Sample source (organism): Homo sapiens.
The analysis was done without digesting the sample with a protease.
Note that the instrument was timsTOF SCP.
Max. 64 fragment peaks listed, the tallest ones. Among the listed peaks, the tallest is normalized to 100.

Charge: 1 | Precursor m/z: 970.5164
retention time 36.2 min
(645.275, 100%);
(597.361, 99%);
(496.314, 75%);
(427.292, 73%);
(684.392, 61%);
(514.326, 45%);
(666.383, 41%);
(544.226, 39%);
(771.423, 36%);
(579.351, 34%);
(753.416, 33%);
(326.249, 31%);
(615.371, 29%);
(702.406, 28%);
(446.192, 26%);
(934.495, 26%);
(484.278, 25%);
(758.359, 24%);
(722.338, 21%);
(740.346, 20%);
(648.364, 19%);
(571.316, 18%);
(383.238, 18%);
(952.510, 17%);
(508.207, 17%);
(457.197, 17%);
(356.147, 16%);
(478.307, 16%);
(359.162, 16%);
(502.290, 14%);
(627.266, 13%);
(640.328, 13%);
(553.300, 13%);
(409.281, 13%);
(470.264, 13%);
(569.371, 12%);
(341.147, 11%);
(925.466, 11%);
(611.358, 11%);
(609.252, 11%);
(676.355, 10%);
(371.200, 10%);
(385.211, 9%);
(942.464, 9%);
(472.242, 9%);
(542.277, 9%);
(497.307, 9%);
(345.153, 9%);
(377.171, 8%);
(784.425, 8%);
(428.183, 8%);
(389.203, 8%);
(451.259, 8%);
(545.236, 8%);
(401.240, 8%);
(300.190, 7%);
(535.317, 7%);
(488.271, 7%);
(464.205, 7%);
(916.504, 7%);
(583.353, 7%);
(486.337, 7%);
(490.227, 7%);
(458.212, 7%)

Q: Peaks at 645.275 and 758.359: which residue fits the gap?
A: A residue mass of 113.084, that of leucine or isoleucine (L/I), matches the observed gap of 113.084.

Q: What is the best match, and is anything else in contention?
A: {"VIITSTSSY": "99%"}

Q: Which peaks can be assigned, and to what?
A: 356.147 = y3 | 457.197 = y4 | 544.226 = y5 | 645.275 = y6 | 758.359 = y7 | 326.249 = b3 | 427.292 = b4 | 514.326 = b5 | 615.371 = b6 | 702.406 = b7 | 627.266 = y6-H2O | 740.346 = y7-H2O | 409.281 = b4-H2O | 496.314 = b5-H2O | 597.361 = b6-H2O | 684.392 = b7-H2O | 771.423 = b8-H2O | 486.337 = a5 | 952.510 = parent-H2O | 377.171 = internal TSTS | 545.236 = y5 13C

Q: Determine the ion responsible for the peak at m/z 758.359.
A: The m/z 758.359 peak is y7, meaning the last 7 residues (ITSTSSY), charge 1+.

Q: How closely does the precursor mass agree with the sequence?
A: Calculated m/z 970.5092 implies an error of +7.5 ppm.